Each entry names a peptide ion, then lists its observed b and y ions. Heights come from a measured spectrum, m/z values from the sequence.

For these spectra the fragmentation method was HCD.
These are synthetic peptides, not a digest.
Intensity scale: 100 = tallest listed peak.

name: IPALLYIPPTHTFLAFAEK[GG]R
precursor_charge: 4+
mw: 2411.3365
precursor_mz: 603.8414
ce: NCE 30
m_z: [175.1190,211.1441,273.6534,282.1812,309.1719,382.7061,395.2653,417.2568,508.3493,543.6230,546.2994,608.8581,617.3365,659.3819,667.3542,671.4127,717.8781,732.9161,764.4050,766.4044,767.0914,784.4968,789.4581,814.9308,824.9767,835.4421,871.4728,948.5261,953.0045,1009.5466,1196.6422]
ab: [3,5,1,13,6,12,17,11,12,10,25,2,38,4,4,39,2,8,21,15,2,13,9,100,8,10,2,4,3,2,2]
ann: ["y1","b2","y3²⁺","b3","y4²⁺","y5²⁺","b4","y2","b5","y13³⁺","y3","b11²⁺","y4","b12²⁺","y10²⁺","b6","y11²⁺","b13²⁺","y5","y12²⁺","y19³⁺","b7","b14²⁺","y13²⁺","b15²⁺","y6","y14²⁺","y7","y15²⁺","y16²⁺","y9"]

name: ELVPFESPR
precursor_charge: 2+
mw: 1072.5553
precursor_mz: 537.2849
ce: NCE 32
m_z: [175.1190,243.1339,272.1717,359.2037,366.6874,416.2216,488.2463,635.3148,732.3675,831.4359]
ab: [2,36,2,7,37,3,13,17,100,9]
ann: ["y1","b2","y2","y3","y6²⁺","y7²⁺","y4","y5","y6","y7"]

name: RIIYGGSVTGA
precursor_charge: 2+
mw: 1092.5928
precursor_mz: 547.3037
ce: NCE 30
m_z: [147.0764,248.1241,374.2110,383.2765,474.2691,546.3398,603.3613,660.3828,711.3308,747.4148,846.4832,947.5309,1004.5524]
ab: [47,63,3,15,47,11,4,10,4,66,100,43,3]
ann: ["y2","y3","b7²⁺","b3","b9²⁺","b4","b5","b6","y8","b7","b8","b9","b10"]

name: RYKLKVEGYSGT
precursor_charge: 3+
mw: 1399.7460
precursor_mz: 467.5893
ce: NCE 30
m_z: [120.0655,177.0870,345.2265,394.7607,448.2667,459.2820,561.3508,569.3244,612.8404,641.3511,689.4457,788.5141]
ab: [100,27,25,19,11,11,15,75,52,61,10,8]
ann: ["y1","y2","b5²⁺","b6²⁺","b3","b7²⁺","b4","b9²⁺","b10²⁺","b11²⁺","b5","b6"]

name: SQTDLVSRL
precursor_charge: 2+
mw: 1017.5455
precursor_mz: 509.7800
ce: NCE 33
m_z: [132.1019,216.0979,288.2030,317.1456,375.2350,432.1725,474.3035,587.3875,702.4145,803.4622]
ab: [1,47,3,5,24,3,36,37,38,100]
ann: ["y1","b2","y2","b3","y3","b4","y4","y5","y6","y7"]

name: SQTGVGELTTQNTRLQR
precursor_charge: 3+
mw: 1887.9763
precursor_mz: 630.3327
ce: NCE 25
m_z: [216.0979,317.1456,374.1670,473.2354,559.3073,615.8493,680.3706,708.8813,758.4155,786.9263,837.4501]
ab: [30,6,2,5,4,5,4,51,9,43,100]
ann: ["b2","b3","b4","b5","y9²⁺","y10²⁺","y11²⁺","y12²⁺","y13²⁺","y14²⁺","y15²⁺"]

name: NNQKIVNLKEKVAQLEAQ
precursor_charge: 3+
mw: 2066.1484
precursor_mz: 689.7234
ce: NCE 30
m_z: [147.0764,218.1135,229.0931,347.1561,357.1517,406.2247,460.2402,462.7667,485.2467,588.2988,591.3355,598.3307,655.3830,697.3992,704.9172,740.4357,791.9618,804.4650,811.4421,856.0093,861.0071,924.5261,925.5283,961.0469,1181.6637]
ab: [100,66,15,3,12,2,3,2,7,2,3,18,4,16,7,9,3,12,6,5,13,10,27,21,4]
ann: ["y1","y2","b2","y3","b3","b7²⁺","y4","b8²⁺","b4","y5","b10²⁺","b5","b11²⁺","b6","b12²⁺","b13²⁺","y14²⁺","b14²⁺","b7","y15²⁺","b15²⁺","b8","b16²⁺","b17²⁺","b10"]

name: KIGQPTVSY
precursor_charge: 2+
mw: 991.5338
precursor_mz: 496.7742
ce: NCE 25
m_z: [182.0812,242.1863,269.1132,313.1870,362.7213,368.1816,406.2372,427.2664,566.2820,625.3668,724.4352,751.3621,811.4672]
ab: [70,3,100,4,2,4,10,16,36,13,100,2,55]
ann: ["y1","b2","y2","b6²⁺","b7²⁺","y3","b8²⁺","b4","y5","b6","b7","y7","b8"]

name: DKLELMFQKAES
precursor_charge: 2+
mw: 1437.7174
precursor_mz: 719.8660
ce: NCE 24
m_z: [244.1292,357.2133,434.2245,486.2558,562.2831,599.3399,602.8234,662.3525,667.3447,709.3515,730.3804,840.3920,877.4488,953.4761,1005.5074,1082.5187,1195.6028]
ab: [20,13,13,13,13,13,20,13,100,20,20,20,7,13,7,13,13]
ann: ["b2","b3","y4","b4","y5","b5","b10²⁺","y11²⁺","b11²⁺","y6","b6","y7","b7","y8","b8","y9","y10"]